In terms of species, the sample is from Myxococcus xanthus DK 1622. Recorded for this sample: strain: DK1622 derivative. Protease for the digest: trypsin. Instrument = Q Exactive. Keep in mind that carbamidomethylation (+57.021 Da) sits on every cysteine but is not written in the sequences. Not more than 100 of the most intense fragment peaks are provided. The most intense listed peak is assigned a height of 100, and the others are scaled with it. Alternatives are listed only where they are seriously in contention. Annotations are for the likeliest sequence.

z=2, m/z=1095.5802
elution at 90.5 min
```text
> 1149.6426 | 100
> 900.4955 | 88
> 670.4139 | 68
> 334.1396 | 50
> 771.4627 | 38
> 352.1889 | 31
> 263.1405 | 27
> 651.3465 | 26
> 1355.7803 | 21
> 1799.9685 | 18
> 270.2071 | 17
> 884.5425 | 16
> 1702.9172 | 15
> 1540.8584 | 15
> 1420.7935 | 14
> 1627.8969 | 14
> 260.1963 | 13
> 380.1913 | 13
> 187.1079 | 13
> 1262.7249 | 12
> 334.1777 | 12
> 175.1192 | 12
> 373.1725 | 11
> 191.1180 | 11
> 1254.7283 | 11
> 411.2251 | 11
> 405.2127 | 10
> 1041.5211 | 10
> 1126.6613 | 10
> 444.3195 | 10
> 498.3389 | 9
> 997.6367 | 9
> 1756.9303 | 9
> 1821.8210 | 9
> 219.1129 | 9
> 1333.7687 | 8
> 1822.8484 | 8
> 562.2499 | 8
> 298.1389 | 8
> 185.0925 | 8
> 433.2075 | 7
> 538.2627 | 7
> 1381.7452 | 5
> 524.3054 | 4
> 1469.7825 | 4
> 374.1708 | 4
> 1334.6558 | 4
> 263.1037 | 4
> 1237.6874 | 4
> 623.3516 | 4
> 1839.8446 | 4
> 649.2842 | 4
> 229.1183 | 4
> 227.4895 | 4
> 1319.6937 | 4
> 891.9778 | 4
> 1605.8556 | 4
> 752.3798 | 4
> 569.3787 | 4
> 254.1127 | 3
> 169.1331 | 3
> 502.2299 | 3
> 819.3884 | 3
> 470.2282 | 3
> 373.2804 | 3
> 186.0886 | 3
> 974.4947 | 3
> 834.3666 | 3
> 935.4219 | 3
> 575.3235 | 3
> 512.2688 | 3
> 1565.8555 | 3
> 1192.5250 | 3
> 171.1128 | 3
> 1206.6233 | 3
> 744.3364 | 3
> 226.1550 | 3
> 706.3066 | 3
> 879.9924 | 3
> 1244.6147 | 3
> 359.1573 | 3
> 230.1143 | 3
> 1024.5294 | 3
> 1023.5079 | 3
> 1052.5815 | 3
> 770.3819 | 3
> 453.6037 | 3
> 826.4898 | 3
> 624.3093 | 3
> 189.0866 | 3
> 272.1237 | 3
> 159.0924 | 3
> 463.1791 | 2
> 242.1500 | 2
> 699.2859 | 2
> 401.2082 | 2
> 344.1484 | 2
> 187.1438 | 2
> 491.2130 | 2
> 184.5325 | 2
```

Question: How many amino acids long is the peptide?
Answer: 21 amino acid residues.

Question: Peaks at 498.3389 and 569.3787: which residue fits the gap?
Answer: With a residue mass of 71.0371, alanine (A) matches the gap of 71.0398.

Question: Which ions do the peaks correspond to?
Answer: {"y1 +R": 175.1192, "y4 +PLL": 498.3389, "y5 +A": 569.3787, "y7 +AW": 826.4898, "y9 +PE": 1052.5815, "y10 +P": 1149.6426, "y10^2": 575.3235, "y11 +L": 1262.7249, "y12 +A": 1333.7687, "y13 +S": 1420.7935, "y15 +GQ": 1605.8556, "y16 +P": 1702.9172, "y17 +P": 1799.9685, "y17^2": 900.4955, "b2 +ST": 189.0866, "b11": 1041.5211, "y11-17^2": 623.3516, "y17-17^2": 891.9778, "b3-18": 272.1237, "b4-18": 373.1725, "b5-18": 470.2282, "b7-18": 624.3093, "b11-18": 1023.5079, "int PEA": 298.1389, "int PPGQ": 380.1913, "int PPGQSA": 538.2627, "immonium W": 159.0924}

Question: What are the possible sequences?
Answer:
1. STTTPPGQSALPPEAWAPLLR: 0.99

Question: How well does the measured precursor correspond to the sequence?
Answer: The m/z should be 1095.5813 in theory, so the error is -1.0 ppm.

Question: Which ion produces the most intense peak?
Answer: The signal at m/z 1149.6426 corresponds to y10, namely the last 10 residues (PPEAWAPLLR), charge 1+.

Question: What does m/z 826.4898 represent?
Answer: The peak at m/z 826.4898 comes from y7, that is, the last 7 residues (AWAPLLR), charge 1+.

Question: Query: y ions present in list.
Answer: y1, y4, y5, y7, y9, y10, y11, y12, y13, y15, y16 and y17.